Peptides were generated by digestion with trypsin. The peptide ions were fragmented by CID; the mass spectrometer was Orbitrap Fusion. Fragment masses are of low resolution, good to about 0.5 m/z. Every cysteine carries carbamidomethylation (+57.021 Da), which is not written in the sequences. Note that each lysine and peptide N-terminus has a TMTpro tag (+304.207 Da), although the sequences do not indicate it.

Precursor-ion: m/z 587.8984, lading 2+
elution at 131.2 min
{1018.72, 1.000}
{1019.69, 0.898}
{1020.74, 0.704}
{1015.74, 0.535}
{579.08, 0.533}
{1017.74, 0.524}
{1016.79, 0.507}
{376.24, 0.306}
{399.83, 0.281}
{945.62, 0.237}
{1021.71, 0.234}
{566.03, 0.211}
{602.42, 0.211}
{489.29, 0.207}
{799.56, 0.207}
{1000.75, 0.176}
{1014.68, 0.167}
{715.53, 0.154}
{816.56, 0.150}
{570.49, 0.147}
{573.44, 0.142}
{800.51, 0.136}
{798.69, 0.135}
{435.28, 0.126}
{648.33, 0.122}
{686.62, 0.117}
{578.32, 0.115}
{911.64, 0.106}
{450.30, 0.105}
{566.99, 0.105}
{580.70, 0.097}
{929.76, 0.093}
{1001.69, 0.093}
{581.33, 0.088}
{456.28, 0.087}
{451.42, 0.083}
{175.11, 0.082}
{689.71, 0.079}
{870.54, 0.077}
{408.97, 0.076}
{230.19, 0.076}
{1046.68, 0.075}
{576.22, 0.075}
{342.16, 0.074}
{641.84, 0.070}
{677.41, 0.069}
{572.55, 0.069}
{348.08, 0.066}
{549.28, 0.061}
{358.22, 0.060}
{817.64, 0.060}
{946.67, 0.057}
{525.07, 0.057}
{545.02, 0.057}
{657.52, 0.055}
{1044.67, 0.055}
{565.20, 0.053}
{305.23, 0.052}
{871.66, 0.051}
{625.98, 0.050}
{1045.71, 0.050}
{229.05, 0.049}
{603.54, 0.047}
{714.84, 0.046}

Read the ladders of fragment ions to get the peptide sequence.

From precursor m/z 587.8984 and charge 2+, the neutral mass comes to 1173.782 Da.

y-ion series, C-terminus onward, starting at 19.018 (water plus a proton):
y1 175.11: +156.09 = R
y(n) 573.44: +398.33 = a gap of unknown composition
y(n) 799.56: +226.12 = a mass that would fit E + P, or L/I + L/I
From the final y ion to the whole peptide (MH+): 375.23 = A with the terminal +304.21

The b series goes from the N-terminus, and its starting value is a proton (1.007):
b1 376.24: +375.23 = A with the terminal +304.21
b2 489.29: +113.05 = L/I
b3 602.42: +113.13 = L/I
b4 715.53: +113.11 = L/I
b5 816.56: +101.03 = T
b6 929.76: +113.20 = L/I
b7 1000.75: +70.99 = A
Subtract the last b ion from the whole peptide (MH+, less water): 156.03 = R

Match: ALILTLAR, calculated mass 1173.777 Da. Caveat: nothing in these steps tells L from I.

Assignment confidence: very strong
Interpreted peaks:
  175.11 y1
  229.05 y2-NH3
  342.16 y3-NH3
  376.24 b1
  489.29 b2
  573.44 y5
  579.08 precursor-H2O²⁺
  602.42 b3
  603.54 b3 iso1
  715.53 b4
  799.56 y7
  800.51 y7 iso1
  816.56 b5
  817.64 b5 iso1
  911.64 b6-H2O
  929.76 b6
  1000.75 b7
  1001.69 b7 iso1